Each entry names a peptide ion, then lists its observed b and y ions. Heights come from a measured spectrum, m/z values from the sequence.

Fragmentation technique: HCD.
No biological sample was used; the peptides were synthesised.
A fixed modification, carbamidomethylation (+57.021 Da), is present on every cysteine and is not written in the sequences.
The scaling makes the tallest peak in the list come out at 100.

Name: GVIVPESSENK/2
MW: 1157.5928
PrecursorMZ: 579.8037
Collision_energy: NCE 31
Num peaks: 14
147.11 7 y1
157.10 10 b2
261.16 4 y2
270.18 72 b3
369.25 8 b4
395.68 31 y7++
445.22 5 y8++
477.23 2 y4
551.29 2 y10++
564.26 8 y5
693.30 3 y6
790.36 100 y7
889.43 19 y8
1002.51 6 y9

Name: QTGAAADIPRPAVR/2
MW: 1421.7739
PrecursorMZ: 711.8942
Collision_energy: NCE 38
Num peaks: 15
175.12 59 y1
230.11 21 b2
287.14 5 b3
358.17 4 b4
404.76 100 y7++
429.21 4 b5
442.28 29 y4
462.27 6 y8++
533.31 4 y10++
615.27 5 b7
695.43 11 y6
808.52 23 y7
994.58 5 y9
1193.67 6 y12
1248.67 4 b13

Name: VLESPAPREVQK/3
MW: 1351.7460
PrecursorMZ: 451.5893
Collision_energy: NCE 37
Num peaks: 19
147.11 44 y1
213.16 38 b2
275.17 8 y2
342.20 1 b3
374.24 6 y3
378.72 21 y6++
414.24 9 y7++
462.77 91 y8++
503.28 4 y4
506.28 47 y9++
570.80 8 y10++
627.35 5 y11++
659.38 4 y5
756.44 100 y6
827.47 39 y7
924.53 80 y8
979.52 3 b9
1011.56 30 y9
1140.60 7 y10

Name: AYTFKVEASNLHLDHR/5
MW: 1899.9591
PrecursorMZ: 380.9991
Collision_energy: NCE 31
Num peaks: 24
175.12 20 y1
235.11 6 b2
270.65 1 y4++
312.18 100 y2
339.18 14 y5++
395.72 5 y6++
427.20 11 y3
452.74 4 y7++
473.59 4 y12+++
496.26 11 y8++
522.61 2 y13+++
531.78 10 y9++
540.29 21 y4
596.30 11 y10++
645.83 16 y11++
677.35 23 y5
681.35 2 b12++
709.88 1 y12++
710.39 2 b6
790.43 5 y6
904.47 3 y7
991.51 3 y8
1062.54 3 y9
1191.59 1 y10

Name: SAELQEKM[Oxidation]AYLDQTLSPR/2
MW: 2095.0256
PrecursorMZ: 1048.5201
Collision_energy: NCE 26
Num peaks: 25
175.12 9 y1
272.17 45 y2
288.12 30 b3
359.20 51 y3
401.20 12 b4
472.29 9 y4
573.34 13 y5
658.30 42 b6
701.39 100 y6
719.87 14 y12++
784.39 17 y13++
786.40 12 b7
816.42 56 y7
848.42 13 y14++
904.96 51 y15++
929.51 48 y8
933.43 30 b8
969.49 30 y16++
1004.47 17 b9
1092.57 61 y9
1163.61 55 y10
1310.64 44 y11
1395.65 45 b12
1438.74 30 y12
1567.78 13 y13

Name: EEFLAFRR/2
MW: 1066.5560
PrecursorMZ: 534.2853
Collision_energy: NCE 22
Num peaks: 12
175.12 31 y1
259.09 12 b2
331.22 3 y2
405.24 100 y6++
406.16 7 b3
469.76 72 y7++
478.29 6 y3
519.24 3 b4
549.33 10 y4
662.41 3 y5
809.48 4 y6
893.45 21 b7

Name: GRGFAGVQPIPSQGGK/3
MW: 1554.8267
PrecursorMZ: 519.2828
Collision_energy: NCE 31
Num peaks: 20
147.11 3 y1
204.13 1 y2
261.16 3 y3
273.64 1 b6++
287.15 7 y6++
323.18 9 b7++
387.21 5 b8++
389.21 3 y4
392.22 2 y8++
418.22 1 b4
435.73 7 b9++
476.25 5 y5
489.26 4 b5
546.28 43 b6
573.30 100 y6
645.35 39 b7
686.38 4 y7
773.41 33 b8
783.44 53 y8
983.54 1 b10

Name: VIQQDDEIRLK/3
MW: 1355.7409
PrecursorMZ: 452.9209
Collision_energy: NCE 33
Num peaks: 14
147.11 100 y1
213.16 16 b2
260.20 18 y2
329.72 4 y5++
387.23 10 y6++
416.30 31 y3
444.74 5 y7++
529.38 35 y4
572.80 5 y9++
629.34 9 y10++
658.42 25 y5
773.45 22 y6
888.48 56 y7
1016.54 26 y8

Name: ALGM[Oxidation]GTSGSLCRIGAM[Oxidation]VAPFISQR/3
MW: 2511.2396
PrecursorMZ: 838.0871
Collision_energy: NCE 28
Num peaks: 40
175.12 6 y1
185.13 20 b2
242.15 39 b3
374.21 15 y6++
389.19 27 b4
390.21 7 y3
409.73 5 y7++
446.21 7 b5
503.29 4 y4
547.25 8 b6
568.30 3 y10++
604.28 6 b12++
634.29 3 b7
650.36 5 y5
660.82 3 b13++
689.33 4 b14++
724.85 4 b15++
731.40 12 y13++
747.41 100 y6
778.34 2 b9
798.37 9 b16++
811.42 41 y14++
818.45 39 y7
847.90 11 b17++
867.96 18 y15++
883.42 6 b18++
911.48 23 y16++
917.52 14 y8
939.99 57 y17++
983.50 81 y18++
1034.03 29 y19++
1062.54 83 y20++
1064.56 6 y9
1135.59 3 y10
1136.06 5 y21++
1164.57 29 y22++
1192.61 10 y11
1305.70 3 y12
1320.64 3 b13
1377.66 2 b14

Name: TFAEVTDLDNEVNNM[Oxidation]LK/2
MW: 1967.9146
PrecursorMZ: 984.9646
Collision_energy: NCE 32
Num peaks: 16
147.11 6 y1
249.12 100 b2
260.20 7 y2
320.16 77 b3
407.23 9 y3
449.20 72 b4
521.28 29 y4
548.27 17 b5
635.32 44 y5
734.39 29 y6
863.43 9 y7
977.47 27 y8
1092.50 45 y9
1205.58 25 y10
1320.61 33 y11
1421.66 50 y12

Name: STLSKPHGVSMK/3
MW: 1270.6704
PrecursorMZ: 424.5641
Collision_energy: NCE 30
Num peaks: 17
147.11 19 y1
189.09 29 b2
278.15 5 y2
329.67 4 y6++
365.19 10 y3
378.20 24 y7++
442.24 20 y8++
464.25 3 y4
485.76 57 y9++
497.77 4 b10++
521.28 22 y5
542.30 63 y10++
592.83 10 y11++
658.33 10 y6
755.39 100 y7
883.48 4 y8
970.51 7 y9

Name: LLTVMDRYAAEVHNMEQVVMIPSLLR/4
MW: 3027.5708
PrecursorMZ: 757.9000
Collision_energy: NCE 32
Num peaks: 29
175.12 9 y1
227.18 12 b2
288.20 2 y2
293.19 22 y5++
328.22 2 b3
349.73 2 y6++
401.29 2 y3
488.32 7 y4
582.29 2 b15+++
585.37 100 y5
625.30 3 b16+++
632.32 1 b11++
632.33 1 y16+++
667.99 1 b17+++
673.36 1 b6
698.46 16 y6
807.41 6 b14++
829.50 31 y7
872.93 4 b15++
928.56 9 y8
937.45 14 b16++
1001.48 35 b17++
1051.01 20 b18++
1100.55 15 b19++
1100.57 15 y19++
1166.07 3 b20++
1263.64 3 b11
1362.71 3 b12
1499.77 1 b13

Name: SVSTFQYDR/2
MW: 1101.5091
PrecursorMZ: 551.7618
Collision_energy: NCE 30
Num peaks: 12
175.12 12 y1
187.11 31 b2
274.14 4 b3
290.15 3 y2
364.67 5 y5++
415.20 1 y6++
453.21 12 y3
458.71 1 y7++
581.27 20 y4
728.34 28 y5
829.38 17 y6
916.42 100 y7